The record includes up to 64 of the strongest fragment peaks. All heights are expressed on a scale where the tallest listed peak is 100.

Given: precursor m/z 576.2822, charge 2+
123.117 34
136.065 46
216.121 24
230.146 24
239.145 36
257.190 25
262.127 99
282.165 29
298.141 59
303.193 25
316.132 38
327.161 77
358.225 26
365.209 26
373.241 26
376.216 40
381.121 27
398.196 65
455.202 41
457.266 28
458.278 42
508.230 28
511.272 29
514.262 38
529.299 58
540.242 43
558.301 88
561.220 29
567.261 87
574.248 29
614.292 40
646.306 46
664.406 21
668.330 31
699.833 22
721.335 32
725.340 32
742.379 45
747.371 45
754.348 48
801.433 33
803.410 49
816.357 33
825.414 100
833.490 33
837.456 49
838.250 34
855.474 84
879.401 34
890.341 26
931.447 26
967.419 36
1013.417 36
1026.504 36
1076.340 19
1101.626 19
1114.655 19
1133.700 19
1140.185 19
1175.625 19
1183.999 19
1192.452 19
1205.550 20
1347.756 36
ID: (ac)-ANVADTKLYD
ID confidence: confident, 98%
Next best: none close
PTMs: acetylation on the N-terminus
Elemental formula: C50H78N12O19
Calculated mass: 1150.5506 Da
Precursor mass error: -0.7 ppm
Cleavages seen: 5 of 9
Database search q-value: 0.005
From protein: DnaJ homolog subfamily A member 2 (DNAJA2, O60884)
Location: 2-11
Observed mass: 1150.550 Da
What each peak is: y7 at 825.414; prec-H2O²⁺ at 567.261; b8 at 855.474; b3 at 327.161; b4 at 398.196; b8-H2O at 837.456; y6 at 754.348; b7 at 742.379; b6 at 614.292; b7-NH3 at 725.340

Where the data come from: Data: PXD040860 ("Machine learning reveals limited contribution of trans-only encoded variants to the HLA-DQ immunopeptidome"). The sample was sourced from Homo sapiens. The sample: run type: fraction series; strain: IHW09023; material: HLA-homozygous B lymphoblastoid cells; medium: RPMI with 15% fetal bovine serum and sodium pyruvate; extract: HLA-DQ-bound peptides (SPVL3 antibody affinity eluate); fraction: RP-HPLC fraction 19. Measurement was carried out with no protease digestion. Instrument: TripleTOF 5600.